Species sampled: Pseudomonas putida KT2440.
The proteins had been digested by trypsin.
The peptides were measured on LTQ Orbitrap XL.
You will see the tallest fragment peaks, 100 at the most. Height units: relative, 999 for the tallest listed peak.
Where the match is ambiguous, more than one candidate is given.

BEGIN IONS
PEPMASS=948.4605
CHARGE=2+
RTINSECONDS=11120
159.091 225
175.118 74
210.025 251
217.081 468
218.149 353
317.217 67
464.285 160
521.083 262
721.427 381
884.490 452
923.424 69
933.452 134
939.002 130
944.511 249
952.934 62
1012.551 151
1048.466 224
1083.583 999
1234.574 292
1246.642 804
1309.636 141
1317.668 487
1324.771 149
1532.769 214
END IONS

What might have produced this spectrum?
SEFGGTAYAQYGSLFVAK
Probability correct: 99%

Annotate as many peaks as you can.
| m/z | ion |
|---|---|
| 218.149 | y2 |
| 317.217 | y3 |
| 464.285 | y4 |
| 721.427 | y7 |
| 884.490 | y8 |
| 1012.551 | y9 |
| 1083.583 | y10 |
| 1246.642 | y11 |
| 1317.668 | y12 |
| 1532.769 | y15 |
| 217.081 | b2 |

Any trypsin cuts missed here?
No missed sites.

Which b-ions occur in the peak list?
b2.

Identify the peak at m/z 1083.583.
The identity of the m/z 1083.583 peak is y10: the last 10 residues (AQYGSLFVAK), charge 1+.